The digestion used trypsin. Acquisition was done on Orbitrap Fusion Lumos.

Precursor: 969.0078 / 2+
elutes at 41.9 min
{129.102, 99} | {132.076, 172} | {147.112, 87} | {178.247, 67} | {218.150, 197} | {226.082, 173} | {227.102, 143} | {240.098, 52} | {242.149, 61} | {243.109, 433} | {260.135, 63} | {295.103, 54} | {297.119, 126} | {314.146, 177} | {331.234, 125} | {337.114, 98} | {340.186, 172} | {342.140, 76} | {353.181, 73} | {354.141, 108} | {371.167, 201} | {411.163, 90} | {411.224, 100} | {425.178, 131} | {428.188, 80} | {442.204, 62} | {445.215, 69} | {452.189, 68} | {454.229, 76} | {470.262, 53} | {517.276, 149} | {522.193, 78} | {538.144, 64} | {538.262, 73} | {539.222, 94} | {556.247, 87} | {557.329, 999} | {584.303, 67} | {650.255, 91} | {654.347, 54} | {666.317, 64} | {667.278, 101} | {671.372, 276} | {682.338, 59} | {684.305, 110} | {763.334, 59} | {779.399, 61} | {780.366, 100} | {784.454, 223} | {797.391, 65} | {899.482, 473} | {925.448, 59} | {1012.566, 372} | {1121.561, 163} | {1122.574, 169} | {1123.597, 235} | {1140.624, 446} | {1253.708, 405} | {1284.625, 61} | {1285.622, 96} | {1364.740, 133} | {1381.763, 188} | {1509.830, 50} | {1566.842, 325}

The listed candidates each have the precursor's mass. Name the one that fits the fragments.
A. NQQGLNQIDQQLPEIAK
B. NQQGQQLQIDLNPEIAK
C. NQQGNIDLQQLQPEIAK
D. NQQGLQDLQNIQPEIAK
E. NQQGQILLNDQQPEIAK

The answer is B.

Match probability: 0.99
Annotated peaks: 129.102: y1-H2O, 147.112: y1, 218.150: y2, 226.082: b2-NH3, 227.102: internal PE, 242.149: internal QL, 243.109: b2, 314.146: internal QQG, 331.234: y3, 340.186: internal PEI, 354.141: b3-NH3, 371.167: b3, 411.163: b4-NH3, 411.224: internal PEIA, 428.188: b4, 442.204: internal QQGQ, 454.229: internal LNPE, 470.262: internal LQID, 539.222: b5-NH3, 556.247: b5, 557.329: y5, 654.347: y6-NH3, 667.278: b6-NH3, 671.372: y6, 684.305: b6, 780.366: b7-NH3, 784.454: y7, 797.391: b7, 899.482: y8, 925.448: b8, 1012.566: y9, 1123.597: y10-NH3, 1140.624: y10, 1253.708: y11, 1364.740: y12-NH3, 1381.763: y12, 1509.830: y13, 1566.842: y14